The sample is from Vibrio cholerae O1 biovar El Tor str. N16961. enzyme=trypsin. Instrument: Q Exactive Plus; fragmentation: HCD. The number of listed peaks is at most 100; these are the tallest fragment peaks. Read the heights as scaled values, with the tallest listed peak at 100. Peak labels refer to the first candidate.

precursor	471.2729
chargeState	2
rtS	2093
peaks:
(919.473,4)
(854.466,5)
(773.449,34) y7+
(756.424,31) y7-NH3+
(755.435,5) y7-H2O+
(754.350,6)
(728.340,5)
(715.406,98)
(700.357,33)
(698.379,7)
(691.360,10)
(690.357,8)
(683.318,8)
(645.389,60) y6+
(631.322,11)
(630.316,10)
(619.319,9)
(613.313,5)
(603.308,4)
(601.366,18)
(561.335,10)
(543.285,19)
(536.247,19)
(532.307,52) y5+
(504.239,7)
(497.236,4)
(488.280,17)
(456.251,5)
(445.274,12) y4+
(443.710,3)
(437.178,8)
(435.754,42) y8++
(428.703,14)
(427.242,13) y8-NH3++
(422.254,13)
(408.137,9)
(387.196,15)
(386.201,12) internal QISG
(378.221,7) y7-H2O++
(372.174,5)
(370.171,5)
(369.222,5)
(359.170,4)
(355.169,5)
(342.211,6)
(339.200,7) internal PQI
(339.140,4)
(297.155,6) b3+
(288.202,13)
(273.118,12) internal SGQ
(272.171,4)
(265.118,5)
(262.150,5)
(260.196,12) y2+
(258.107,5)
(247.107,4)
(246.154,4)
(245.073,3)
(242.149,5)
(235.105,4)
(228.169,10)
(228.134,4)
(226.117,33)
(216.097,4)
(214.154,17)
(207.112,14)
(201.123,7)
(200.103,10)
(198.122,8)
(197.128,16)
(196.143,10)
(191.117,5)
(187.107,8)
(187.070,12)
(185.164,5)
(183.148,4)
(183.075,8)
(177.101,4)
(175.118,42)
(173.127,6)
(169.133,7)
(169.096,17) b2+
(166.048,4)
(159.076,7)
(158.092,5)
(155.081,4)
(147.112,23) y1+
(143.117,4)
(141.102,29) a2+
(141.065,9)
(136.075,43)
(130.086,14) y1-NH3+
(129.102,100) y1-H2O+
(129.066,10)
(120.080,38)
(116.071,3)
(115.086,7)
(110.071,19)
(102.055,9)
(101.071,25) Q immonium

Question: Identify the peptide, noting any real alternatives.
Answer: APQISGQIK
How sure: firm

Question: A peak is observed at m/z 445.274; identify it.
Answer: The peak at m/z 445.274 is the ion y4+, which here means the last 4 residues (GQIK), charge 1+.

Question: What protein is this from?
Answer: D-alanyl-D-alanine carboxypeptidase/D-alanyl-D-alanine-endopeptidase (VC_0632, Q9KU91), residues 408 to 416.

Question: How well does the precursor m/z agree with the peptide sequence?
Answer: A theoretical m/z of 471.2744 puts the error at -3.1 ppm.

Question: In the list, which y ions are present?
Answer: y1, y2, y4, y5, y6, y7 and y8.